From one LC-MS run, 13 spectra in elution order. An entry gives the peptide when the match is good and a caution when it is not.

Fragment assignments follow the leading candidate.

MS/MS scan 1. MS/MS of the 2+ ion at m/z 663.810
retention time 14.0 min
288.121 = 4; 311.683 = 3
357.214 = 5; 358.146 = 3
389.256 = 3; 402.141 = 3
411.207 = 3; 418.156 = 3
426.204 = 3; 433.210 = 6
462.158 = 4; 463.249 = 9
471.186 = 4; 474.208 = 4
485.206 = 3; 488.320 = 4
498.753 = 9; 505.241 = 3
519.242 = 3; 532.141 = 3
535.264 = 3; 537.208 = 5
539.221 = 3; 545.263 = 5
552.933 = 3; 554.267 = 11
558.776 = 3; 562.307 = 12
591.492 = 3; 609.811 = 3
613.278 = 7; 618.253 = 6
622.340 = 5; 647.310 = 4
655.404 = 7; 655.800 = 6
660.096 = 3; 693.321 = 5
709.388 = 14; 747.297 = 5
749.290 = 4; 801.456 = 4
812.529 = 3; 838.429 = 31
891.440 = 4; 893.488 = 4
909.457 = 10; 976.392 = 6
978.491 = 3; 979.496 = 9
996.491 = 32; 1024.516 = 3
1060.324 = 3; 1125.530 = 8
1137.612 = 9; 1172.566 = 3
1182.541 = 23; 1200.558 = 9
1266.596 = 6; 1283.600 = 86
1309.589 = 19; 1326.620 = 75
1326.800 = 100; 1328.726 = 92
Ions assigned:
288.121 → internal-ESA
411.207 → y6-NH3²⁺
418.156 → b4
463.249 → y3
471.186 → b5-H2O
498.753 → y8²⁺
554.267 → y9-H2O²⁺
562.307 → y4
709.388 → y5
747.297 → b7-H2O
838.429 → y6
891.440 → y7-H2O
909.457 → y7
978.491 → y8-H2O
996.491 → y8
1125.530 → y9
1182.541 → y10
Top candidate: (+43.01)-TGESAEFVC(+57.02)KR, 70%

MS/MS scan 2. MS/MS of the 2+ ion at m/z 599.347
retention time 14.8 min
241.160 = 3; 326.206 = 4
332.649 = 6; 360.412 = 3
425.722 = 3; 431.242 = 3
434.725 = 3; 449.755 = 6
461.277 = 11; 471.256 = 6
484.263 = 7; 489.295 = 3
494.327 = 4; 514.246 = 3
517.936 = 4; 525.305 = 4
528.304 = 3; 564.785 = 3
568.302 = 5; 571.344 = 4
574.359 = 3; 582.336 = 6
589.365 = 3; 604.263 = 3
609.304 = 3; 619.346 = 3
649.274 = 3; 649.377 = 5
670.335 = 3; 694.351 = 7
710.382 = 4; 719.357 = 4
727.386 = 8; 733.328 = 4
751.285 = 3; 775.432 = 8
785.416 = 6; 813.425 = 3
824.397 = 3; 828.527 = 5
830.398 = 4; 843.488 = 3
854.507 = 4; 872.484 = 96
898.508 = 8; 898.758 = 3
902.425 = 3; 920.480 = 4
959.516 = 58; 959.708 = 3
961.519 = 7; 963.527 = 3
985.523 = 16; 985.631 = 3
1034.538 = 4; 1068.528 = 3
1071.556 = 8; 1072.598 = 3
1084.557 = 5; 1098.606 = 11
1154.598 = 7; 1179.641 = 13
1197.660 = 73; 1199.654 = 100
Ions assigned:
326.206 → b3
461.277 → y4
471.256 → y9-H2O²⁺
589.365 → y5
775.432 → y7
872.484 → y8
959.516 → y9
1072.598 → y10
Top candidate: (+26.02)-VLSPADKTNVK, 85%
Mods: an acetaldehyde adduct on the N-terminus

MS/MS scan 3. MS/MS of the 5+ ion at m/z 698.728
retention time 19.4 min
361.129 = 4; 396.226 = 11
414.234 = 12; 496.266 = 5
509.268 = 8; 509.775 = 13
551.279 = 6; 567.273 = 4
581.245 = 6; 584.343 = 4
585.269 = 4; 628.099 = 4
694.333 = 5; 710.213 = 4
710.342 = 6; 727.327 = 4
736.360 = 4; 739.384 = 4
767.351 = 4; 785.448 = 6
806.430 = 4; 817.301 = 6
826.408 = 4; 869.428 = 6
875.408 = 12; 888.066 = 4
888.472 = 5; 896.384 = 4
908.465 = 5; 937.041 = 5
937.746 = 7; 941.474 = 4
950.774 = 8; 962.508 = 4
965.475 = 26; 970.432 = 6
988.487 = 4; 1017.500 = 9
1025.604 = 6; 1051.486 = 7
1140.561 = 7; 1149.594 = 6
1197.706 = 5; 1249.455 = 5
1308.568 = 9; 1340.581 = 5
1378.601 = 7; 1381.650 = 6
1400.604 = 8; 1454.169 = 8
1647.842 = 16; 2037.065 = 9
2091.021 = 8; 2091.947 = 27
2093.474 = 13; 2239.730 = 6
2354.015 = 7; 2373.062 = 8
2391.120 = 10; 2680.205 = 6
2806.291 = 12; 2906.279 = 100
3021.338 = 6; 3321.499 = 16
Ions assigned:
414.234 → internal-GDKL
584.343 → b6
888.472 → y15²⁺
970.432 → b18²⁺
1140.561 → y9
1400.604 → b13
1647.842 → y14
2391.120 → y21
2680.205 → y23
2806.291 → b26
2906.279 → y25
Top candidate: AVGDKLPEC(+57.02)EADDGC(+57.02)PKPPEIAHGYVEH(+57.02)SVR, 15% / AVGDKLPEC(+57.02)EADDGC(+57.02)PKPPEIAH(+57.02)GYVEHSVR, 15% / AVGDKLPEC(+57.02)EADDGC(+57.02)PKPPEIAHGYVE(+57.02)HSVR, 5%

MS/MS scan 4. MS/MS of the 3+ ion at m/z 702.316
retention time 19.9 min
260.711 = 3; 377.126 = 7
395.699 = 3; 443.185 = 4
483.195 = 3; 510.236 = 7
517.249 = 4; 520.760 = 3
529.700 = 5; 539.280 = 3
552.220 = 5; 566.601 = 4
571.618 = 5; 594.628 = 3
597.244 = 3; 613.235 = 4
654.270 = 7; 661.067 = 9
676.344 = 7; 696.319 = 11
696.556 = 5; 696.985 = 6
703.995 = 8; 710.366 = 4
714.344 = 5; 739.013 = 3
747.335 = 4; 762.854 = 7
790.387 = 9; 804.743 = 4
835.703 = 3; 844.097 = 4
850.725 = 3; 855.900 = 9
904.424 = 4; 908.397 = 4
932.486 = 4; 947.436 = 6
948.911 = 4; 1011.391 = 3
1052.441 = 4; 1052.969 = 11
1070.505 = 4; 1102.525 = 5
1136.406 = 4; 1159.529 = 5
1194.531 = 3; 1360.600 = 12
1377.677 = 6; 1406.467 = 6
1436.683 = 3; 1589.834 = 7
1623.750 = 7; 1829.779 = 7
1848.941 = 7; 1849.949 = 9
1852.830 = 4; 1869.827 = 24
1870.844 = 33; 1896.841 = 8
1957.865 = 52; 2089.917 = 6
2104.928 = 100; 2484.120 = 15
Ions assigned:
377.126 → b3-H2O
395.699 → y6²⁺
520.760 → y8²⁺
539.280 → y4
676.344 → y5
696.319 → prec-H2O³⁺
762.854 → y12²⁺
790.387 → y6
855.900 → y14²⁺
1052.969 → prec²⁺
1377.677 → y11
1623.750 → y13
1852.830 → y15-H2O
1870.844 → y15
1957.865 → y16
2104.928 → prec
Top candidate: FSC(+57.02)SVM(+15.99)HEALHNHYTQK, 98%
Mods: carbamidomethylation on C3 and oxidation on M6
Peptide ends: one end was not made by the enzyme

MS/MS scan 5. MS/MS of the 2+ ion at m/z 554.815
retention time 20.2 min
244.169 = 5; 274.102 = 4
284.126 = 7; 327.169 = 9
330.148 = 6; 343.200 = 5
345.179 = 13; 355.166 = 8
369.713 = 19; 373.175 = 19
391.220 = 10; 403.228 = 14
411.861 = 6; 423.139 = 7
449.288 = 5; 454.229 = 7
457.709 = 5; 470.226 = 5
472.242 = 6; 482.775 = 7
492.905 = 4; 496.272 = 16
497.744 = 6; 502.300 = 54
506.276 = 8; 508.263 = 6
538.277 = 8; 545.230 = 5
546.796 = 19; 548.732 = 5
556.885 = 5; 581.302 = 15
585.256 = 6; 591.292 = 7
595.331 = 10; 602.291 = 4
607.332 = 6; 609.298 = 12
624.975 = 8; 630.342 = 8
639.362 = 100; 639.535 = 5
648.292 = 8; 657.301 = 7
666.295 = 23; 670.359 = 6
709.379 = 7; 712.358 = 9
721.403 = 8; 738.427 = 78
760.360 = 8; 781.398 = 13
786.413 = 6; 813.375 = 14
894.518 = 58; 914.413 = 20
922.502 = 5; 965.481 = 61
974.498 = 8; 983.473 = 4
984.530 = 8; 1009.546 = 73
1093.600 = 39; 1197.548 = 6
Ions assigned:
369.713 → y6²⁺
496.272 → b8²⁺
502.300 → y4
508.263 → b4
607.332 → b5
721.403 → y6-NH3
738.427 → y6
974.498 → b8-NH3
Top candidate: IAWHVIRN(+0.98)V, 90%
Mods: deamidation on N8

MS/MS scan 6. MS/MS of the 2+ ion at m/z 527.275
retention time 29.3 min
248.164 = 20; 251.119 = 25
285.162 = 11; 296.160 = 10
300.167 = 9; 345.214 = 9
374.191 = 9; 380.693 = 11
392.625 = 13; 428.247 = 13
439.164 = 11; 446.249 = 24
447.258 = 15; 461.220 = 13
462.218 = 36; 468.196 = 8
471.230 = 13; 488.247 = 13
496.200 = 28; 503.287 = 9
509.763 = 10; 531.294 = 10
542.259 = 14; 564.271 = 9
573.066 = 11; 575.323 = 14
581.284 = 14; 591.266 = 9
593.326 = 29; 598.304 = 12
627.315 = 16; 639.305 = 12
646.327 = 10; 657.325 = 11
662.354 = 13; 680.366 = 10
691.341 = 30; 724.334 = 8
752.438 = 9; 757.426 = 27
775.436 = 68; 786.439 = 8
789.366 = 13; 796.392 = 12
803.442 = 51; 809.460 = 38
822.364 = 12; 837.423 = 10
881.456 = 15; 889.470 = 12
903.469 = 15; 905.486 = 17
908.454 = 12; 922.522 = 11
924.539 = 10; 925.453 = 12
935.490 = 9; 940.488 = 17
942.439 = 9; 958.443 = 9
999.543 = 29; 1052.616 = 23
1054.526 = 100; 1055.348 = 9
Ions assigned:
248.164 → y2
251.119 → a2
374.191 → b3-H2O
428.247 → y4
461.220 → b4-H2O
575.323 → y5
662.354 → y6
757.426 → y7-H2O
775.436 → y7
905.486 → y8-NH3
Top candidate: MFLSFPT(-18.01)TK, 60% / MFLSFPTT(-18.01)K, 20% / MFLS(-18.01)FPTTK, 5%

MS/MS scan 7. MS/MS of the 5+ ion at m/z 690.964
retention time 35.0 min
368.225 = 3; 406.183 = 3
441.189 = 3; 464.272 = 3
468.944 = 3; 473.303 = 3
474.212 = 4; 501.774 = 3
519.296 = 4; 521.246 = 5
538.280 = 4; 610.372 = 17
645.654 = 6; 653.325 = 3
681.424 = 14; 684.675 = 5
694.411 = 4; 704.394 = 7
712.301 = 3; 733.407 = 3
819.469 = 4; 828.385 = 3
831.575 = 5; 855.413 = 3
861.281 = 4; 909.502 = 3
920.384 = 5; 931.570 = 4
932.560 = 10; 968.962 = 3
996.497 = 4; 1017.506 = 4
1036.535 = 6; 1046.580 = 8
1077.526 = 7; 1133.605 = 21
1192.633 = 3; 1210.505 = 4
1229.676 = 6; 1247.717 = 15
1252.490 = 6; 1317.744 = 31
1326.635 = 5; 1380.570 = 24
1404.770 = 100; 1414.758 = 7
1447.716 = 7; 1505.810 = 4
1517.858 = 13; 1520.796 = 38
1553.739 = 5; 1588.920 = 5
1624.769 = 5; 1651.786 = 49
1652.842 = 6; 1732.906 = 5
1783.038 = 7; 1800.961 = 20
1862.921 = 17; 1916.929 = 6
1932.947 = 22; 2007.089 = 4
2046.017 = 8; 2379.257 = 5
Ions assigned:
610.372 → y4
681.424 → y5
931.570 → y7
1046.580 → y8
1133.605 → y9
1229.676 → y10-NH3
1317.744 → y11
1404.770 → y12
1517.858 → y13
1520.796 → b15
1588.920 → y14
1651.786 → b16
1652.842 → y31-H2O²⁺
1862.921 → b18
1916.929 → b19-NH3
2046.017 → y18
Top candidate: KVADALTNAVAHVDDMPNALSALSDLHAH(+57.02)KLR, 20% / KVADALTNAVAHVDDMPNALSALSDLHAHK(+57.02)LR, 15%

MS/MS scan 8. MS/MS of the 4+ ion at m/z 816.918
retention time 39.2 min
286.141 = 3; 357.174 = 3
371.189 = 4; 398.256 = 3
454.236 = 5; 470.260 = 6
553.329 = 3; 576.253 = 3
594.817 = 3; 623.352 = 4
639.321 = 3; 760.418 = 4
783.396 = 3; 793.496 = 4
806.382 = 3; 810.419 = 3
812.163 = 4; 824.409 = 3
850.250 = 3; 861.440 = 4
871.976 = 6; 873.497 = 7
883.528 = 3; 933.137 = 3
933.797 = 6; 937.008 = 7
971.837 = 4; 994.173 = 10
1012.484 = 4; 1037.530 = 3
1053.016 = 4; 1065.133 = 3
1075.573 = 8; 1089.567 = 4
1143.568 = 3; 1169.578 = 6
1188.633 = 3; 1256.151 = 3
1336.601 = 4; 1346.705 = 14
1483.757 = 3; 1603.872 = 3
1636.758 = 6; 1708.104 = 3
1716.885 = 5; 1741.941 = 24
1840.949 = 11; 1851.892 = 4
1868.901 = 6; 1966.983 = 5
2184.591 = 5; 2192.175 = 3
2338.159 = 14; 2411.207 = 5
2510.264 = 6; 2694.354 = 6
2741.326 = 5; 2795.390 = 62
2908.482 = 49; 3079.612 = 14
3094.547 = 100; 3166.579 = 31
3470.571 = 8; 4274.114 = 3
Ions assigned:
286.141 → b3
357.174 → b4
470.260 → b5
639.321 → b13²⁺
760.418 → y6-NH3
873.497 → y7-NH3
1075.573 → y9-NH3
1346.705 → y12-NH3
1741.941 → y16
2694.354 → y25
2795.390 → y26
2908.482 → y27
3094.547 → y29
Top candidate: VADALTNAVAHVDDMPN(-17.03)ALSALSDLHAH(+15.99)KLR, 20% / VADALTNAVAHVDDMPN(-17.03)ALSALSDLH(+15.99)AHKLR, 15%

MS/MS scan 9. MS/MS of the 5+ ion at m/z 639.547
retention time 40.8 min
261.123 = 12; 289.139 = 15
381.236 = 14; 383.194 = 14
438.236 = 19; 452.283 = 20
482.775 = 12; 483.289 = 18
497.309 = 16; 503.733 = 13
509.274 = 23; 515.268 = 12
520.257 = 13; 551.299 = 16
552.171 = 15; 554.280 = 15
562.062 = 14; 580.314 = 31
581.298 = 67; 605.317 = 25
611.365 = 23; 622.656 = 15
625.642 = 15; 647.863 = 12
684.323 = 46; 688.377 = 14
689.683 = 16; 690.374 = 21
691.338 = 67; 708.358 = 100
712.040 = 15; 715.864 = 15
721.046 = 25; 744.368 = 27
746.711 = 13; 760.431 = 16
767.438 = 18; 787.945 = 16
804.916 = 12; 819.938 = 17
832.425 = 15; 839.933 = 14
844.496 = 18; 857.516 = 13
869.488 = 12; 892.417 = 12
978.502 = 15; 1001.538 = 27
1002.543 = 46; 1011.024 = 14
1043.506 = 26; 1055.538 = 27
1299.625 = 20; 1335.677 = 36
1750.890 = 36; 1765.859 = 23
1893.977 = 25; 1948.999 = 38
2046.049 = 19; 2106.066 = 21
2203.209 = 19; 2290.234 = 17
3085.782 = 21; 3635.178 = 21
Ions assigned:
438.236 → y3
497.309 → b5
509.274 → y4
580.314 → y5
691.338 → y6-NH3
708.358 → y6
869.488 → b8
1001.538 → y9
2290.234 → b20
Top candidate: LLGNVLVC(+57.02)VLAH(+57.02)HFGKEFTPPVQAAYQK, 10% / LLGNVLVC(+57.02)VLAHH(+57.02)FGKEFTPPVQAAYQK, 10% / LLGNVLVC(+57.02)VLAHHFGK(+57.02)EFTPPVQAAYQK, 10% / LLGNVLVC(+57.02)VLAHHFGKE(+57.02)FTPPVQAAYQK, 5%

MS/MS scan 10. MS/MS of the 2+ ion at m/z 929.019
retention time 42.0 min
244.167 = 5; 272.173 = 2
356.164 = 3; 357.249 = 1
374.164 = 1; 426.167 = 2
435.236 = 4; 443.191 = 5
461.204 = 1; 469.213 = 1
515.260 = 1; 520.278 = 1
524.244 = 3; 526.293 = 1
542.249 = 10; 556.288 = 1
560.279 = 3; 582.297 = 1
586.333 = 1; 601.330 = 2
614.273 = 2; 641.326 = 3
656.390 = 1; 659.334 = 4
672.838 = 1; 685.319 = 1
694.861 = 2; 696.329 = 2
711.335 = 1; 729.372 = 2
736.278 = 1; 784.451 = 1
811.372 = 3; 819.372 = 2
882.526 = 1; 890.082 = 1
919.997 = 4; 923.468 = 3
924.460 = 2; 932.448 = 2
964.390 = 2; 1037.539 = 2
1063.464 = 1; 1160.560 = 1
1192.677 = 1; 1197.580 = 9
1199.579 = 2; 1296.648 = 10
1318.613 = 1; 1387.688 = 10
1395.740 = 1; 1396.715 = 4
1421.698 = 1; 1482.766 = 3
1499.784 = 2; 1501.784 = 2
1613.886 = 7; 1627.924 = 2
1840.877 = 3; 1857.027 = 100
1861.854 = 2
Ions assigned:
244.167 → y2
357.249 → y3
601.330 → b12²⁺
656.390 → y6
919.997 → prec-H2O²⁺
1387.688 → b14
1482.766 → b15-H2O
1613.886 → b16
1627.924 → y15
1857.027 → prec
Top candidate: ASASSTNLKDILADLIPK, 45%

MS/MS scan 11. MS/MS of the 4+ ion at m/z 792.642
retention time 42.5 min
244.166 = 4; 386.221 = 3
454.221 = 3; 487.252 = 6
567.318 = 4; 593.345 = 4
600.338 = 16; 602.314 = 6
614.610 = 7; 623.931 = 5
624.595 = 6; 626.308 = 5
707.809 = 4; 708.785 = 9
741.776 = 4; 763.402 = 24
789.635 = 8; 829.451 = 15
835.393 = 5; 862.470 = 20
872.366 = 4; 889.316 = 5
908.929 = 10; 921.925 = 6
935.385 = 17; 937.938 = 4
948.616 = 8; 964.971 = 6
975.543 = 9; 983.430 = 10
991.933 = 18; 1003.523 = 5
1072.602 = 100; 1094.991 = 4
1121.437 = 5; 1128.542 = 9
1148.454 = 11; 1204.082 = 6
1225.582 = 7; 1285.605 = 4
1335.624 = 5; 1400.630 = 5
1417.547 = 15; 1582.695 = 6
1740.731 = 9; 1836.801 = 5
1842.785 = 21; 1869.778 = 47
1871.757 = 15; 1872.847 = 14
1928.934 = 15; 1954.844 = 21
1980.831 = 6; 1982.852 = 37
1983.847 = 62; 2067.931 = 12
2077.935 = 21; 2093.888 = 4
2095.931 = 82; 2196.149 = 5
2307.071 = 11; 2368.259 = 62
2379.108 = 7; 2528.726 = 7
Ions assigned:
244.166 → y2
386.221 → b3-NH3
487.252 → y4
593.345 → y10²⁺
600.338 → y5
623.931 → b15³⁺
708.785 → b11²⁺
763.402 → y6
862.470 → y7
935.385 → b15²⁺
975.543 → y8
983.430 → b16-NH3²⁺
991.933 → b16²⁺
1072.602 → y9
1740.731 → b14
1869.778 → b15
1982.852 → b16
1983.847 → b16+i
2077.935 → b17-H2O
2095.931 → b17
Top candidate: FRVVSM(+15.99)DENFHPLNELIPLVYIQDPK with a calcium ion in place of two protons (+37.947 Da) (unlocalised), 35%

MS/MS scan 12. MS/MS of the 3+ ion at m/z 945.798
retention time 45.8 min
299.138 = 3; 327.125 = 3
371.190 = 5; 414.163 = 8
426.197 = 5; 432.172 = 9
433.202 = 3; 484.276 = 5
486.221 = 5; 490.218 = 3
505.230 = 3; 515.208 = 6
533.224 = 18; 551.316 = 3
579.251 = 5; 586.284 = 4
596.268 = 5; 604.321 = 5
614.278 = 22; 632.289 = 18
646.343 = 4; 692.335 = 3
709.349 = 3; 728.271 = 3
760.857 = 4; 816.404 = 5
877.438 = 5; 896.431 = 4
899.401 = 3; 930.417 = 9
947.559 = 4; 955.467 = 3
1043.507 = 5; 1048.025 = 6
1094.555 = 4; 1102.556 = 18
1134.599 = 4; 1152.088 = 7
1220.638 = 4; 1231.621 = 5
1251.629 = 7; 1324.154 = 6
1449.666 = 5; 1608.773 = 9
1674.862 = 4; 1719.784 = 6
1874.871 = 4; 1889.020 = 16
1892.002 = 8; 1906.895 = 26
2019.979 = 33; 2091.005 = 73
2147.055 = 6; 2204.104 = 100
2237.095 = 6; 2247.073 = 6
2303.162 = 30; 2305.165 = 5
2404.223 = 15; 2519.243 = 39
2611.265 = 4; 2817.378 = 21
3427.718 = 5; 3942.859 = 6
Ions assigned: nothing assigned
Top candidate: none found

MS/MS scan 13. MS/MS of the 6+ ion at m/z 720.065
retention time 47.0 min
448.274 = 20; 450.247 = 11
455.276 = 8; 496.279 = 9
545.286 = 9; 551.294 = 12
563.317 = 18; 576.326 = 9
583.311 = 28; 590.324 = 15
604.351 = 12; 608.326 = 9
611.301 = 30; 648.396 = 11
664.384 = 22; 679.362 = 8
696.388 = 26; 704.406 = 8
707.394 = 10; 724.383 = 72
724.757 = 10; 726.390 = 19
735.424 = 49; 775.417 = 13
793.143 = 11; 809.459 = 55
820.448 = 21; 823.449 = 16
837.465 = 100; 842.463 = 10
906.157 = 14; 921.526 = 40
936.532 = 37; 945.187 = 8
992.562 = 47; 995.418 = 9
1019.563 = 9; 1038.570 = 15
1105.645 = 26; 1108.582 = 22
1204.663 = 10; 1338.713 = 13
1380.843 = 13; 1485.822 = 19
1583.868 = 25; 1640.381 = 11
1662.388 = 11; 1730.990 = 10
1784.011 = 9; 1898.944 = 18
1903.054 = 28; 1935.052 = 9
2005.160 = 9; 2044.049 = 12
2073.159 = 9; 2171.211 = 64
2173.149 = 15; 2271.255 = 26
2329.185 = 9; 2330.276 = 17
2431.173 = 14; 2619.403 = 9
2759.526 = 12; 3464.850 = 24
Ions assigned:
448.274 → y4
611.301 → b5
648.396 → y6
696.388 → a6
724.383 → b6
735.424 → y7
837.465 → b7
921.526 → y9
936.532 → b8
992.562 → y10
1019.563 → b9-H2O
1105.645 → y11
1338.713 → y25²⁺
1662.388 → b30²⁺
2171.211 → y21
3464.850 → b32-NH3
Top candidate: LLSHC(+57.02)LLVTLAAHLPAE(+57.02)FTPAVHASLDKFLASVSTVLTSK, 15% / LLSHC(+57.02)LLVTLAAH(+57.02)LPAEFTPAVHASLDKFLASVSTVLTSK, 15%

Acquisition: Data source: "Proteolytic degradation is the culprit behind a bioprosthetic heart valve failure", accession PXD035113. Organism(s): Homo sapiens. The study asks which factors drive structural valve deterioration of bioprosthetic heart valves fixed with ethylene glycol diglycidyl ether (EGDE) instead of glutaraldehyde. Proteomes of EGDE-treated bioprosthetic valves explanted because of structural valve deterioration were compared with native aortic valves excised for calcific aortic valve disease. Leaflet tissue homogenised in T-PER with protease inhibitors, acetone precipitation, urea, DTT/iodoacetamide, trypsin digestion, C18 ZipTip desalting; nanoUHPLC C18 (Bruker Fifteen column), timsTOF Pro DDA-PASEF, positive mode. Digestion: trypsin.